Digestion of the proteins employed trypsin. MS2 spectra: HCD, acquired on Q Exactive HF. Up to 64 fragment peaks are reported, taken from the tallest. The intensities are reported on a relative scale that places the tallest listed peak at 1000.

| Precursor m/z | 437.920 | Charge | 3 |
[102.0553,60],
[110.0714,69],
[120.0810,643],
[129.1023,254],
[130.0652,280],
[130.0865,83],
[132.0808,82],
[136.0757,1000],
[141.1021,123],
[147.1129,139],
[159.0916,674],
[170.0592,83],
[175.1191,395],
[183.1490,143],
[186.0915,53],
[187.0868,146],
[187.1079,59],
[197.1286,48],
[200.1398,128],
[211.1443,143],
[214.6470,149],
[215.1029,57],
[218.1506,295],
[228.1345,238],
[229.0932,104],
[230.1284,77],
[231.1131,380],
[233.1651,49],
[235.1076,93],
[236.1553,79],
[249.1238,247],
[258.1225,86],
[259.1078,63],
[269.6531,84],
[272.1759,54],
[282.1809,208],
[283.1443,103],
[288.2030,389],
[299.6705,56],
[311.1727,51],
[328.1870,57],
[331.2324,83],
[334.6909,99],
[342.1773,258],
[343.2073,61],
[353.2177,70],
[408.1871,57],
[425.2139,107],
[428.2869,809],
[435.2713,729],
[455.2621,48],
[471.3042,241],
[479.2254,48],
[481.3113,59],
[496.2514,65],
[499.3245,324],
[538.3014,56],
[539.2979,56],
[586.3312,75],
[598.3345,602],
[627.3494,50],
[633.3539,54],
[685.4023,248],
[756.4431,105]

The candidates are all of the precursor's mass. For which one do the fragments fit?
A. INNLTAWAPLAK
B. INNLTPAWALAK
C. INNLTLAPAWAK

A fits best.

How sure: 0.99
Marked peaks: 147.1129: y1, 218.1506: y2, 331.2324: y3, 428.2869: y4, 214.6470: y4(2+), 499.3245: y5, 685.4023: y6, 343.2073: y6(2+), 756.4431: y7, 228.1345: b2, 342.1773: b3, 455.2621: b4, 627.3494: b6, 129.1023: y1-18, 130.0865: y1-17, 334.6909: y6-17(2+), 538.3014: b5-18, 200.1398: a2, 282.1809: internal APL, 353.2177: internal APLA, 159.0916: immonium W